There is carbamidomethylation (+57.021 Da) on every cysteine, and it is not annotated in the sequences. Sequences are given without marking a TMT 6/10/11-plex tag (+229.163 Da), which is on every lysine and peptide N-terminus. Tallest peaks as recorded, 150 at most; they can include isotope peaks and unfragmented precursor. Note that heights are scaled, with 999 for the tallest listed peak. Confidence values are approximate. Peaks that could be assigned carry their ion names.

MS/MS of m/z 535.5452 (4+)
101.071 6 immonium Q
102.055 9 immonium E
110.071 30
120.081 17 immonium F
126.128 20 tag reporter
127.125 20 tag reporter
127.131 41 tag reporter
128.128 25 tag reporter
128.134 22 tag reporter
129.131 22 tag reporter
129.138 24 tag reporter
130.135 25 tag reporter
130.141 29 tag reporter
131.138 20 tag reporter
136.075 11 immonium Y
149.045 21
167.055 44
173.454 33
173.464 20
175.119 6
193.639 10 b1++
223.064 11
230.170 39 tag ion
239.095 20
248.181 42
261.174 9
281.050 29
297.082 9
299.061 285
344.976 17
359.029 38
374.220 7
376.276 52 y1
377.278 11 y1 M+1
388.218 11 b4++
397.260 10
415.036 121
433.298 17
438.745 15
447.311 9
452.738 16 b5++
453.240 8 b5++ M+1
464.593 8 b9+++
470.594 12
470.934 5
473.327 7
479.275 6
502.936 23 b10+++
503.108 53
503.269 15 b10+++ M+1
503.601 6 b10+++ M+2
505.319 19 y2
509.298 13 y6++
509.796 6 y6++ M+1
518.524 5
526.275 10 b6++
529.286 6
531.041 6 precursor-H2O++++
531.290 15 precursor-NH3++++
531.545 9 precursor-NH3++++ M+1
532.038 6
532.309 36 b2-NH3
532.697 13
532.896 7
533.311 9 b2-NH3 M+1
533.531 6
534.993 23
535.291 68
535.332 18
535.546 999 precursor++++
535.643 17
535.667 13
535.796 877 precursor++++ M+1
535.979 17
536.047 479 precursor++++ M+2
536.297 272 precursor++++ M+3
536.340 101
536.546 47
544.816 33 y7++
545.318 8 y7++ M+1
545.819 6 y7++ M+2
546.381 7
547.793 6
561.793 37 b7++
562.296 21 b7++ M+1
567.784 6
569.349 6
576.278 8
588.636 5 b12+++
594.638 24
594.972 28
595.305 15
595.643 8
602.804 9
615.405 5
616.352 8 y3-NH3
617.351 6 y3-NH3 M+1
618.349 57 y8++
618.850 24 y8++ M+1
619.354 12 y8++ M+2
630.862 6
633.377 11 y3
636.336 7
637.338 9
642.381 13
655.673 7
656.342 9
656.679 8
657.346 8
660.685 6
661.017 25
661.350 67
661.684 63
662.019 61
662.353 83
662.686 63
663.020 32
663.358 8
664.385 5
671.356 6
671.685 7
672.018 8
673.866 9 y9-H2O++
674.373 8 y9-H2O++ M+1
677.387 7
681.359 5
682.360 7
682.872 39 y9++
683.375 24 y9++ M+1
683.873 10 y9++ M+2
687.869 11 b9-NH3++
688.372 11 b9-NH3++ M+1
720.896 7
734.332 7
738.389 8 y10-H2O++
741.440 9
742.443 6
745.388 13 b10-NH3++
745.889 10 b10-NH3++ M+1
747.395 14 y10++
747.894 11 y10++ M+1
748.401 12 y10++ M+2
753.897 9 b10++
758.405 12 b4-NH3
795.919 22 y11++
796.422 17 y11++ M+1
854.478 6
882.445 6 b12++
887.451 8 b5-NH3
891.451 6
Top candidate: RYPEEFALRDQEK (prob. 99%)
Formula: C90[13C]8H153N23[15N]2O28
Error: -0.4 ppm
Share of listed intensity explained: 66%
Bonds covered: 11 of 12
Organism: Homo sapiens
Observed mass: 2138.152 Da
Residues the ladder does not order: L8-R9

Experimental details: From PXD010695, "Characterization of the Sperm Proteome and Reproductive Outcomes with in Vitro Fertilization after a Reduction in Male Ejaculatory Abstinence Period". The sample derives from Homo sapiens. Conditions of this sample: material: sperm from semen; clinical group: normal. Proteins were digested with trypsin. Tandem mass spectra were obtained on Orbitrap Fusion by means of HCD fragmentation.